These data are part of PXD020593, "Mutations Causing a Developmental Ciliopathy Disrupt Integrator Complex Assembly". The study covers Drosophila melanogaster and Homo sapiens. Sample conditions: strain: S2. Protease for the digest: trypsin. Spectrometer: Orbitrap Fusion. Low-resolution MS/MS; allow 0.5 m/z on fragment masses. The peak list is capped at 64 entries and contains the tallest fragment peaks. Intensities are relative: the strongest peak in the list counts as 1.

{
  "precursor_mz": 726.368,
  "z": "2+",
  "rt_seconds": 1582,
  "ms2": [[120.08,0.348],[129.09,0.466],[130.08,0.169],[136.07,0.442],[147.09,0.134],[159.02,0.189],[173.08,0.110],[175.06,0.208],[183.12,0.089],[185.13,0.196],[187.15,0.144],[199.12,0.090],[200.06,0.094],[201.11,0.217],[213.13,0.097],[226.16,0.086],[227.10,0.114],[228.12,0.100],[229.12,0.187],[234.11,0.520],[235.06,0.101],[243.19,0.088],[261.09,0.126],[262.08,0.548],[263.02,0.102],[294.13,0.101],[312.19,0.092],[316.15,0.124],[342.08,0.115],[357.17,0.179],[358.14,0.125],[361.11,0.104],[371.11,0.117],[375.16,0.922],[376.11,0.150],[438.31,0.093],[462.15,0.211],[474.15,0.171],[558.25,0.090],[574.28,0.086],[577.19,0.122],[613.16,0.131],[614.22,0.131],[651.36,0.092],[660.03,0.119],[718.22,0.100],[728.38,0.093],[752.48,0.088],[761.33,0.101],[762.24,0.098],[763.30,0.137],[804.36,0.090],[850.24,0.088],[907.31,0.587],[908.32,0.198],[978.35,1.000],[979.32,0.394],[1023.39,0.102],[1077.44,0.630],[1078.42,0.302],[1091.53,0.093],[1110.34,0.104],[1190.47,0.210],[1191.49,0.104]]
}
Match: NFLVAGSWDSTVR (confidence 99%)
PTMs: none
Elemental formula: C65H98N18O20
Monoisotopic mass: 1450.7205 Da
Share of listed intensity explained: 56%
Species: Drosophila melanogaster
Measured neutral mass: 1450.721 Da
Order not shown by the fragments: N1-F2, S10-V12
Assigned peaks:
immonium F	120.08
immonium W	159.02
y1	175.06
a2	234.11
b2	262.08
y3-H2O or b3-H2O	357.17
y3 or b3	375.16
y4	462.15
b4	474.15
a6	574.28
y5	577.19
y6	763.30
y7	850.24
y8	907.31
y8 isotope	908.32
y9	978.35
y9 isotope	979.32
y10	1077.44
y10 isotope	1078.42
y11	1190.47
y11 isotope	1191.49